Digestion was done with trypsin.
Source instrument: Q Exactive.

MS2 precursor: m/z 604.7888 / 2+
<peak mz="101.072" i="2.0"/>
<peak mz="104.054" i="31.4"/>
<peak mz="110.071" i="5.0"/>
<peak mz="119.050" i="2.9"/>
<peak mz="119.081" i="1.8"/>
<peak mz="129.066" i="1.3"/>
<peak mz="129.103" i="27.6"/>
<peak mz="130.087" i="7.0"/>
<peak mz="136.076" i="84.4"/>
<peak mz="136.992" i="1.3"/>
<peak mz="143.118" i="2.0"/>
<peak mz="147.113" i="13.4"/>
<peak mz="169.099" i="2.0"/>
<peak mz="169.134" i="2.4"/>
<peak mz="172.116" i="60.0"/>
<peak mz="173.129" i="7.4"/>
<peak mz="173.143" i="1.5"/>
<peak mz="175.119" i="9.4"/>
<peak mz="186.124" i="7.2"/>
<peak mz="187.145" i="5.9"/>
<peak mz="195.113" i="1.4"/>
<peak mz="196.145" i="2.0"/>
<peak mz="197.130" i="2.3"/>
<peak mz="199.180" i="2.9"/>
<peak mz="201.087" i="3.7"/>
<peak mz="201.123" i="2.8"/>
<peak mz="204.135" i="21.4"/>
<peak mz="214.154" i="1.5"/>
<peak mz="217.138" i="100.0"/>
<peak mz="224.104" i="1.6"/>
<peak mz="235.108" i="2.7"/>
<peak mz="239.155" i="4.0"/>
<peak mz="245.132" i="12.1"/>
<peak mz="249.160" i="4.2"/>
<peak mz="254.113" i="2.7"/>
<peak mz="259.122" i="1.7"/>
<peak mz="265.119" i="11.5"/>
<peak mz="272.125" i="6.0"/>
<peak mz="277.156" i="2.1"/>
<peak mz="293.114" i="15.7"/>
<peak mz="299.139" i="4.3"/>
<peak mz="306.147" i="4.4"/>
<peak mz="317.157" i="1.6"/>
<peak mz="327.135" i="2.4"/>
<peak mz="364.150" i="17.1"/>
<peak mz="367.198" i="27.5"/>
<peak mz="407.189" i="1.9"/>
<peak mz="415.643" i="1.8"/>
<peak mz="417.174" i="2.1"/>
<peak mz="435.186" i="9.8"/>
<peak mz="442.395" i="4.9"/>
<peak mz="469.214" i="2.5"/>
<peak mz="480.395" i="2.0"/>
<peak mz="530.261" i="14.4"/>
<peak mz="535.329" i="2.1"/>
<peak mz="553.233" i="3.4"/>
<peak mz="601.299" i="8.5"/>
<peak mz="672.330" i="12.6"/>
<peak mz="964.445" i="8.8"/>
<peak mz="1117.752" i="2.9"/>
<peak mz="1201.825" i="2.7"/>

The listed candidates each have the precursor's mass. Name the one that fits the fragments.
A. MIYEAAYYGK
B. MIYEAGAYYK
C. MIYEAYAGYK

Choice A, MIYEAAYYGK.

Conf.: secure
Fragment assignments:
Imm-M	104.054
y1-H2O	129.103
y1-NH3	130.087
Imm-Y	136.076
y1	147.113
y2-H2O	186.124
internal EA	201.087
y2	204.135
a2	217.138
internal AY	235.108
b2	245.132
internal IY-CO	249.160
internal EAA-H2O	254.113
internal YE-CO	265.119
internal EAA	272.125
internal IY	277.156
internal YE	293.114
internal YY-CO	299.139
internal AAY	306.147
internal YY	327.135
internal YEA	364.150
y3	367.198
internal YEAA	435.186
y4	530.261
y5	601.299
y6	672.330
y8	964.445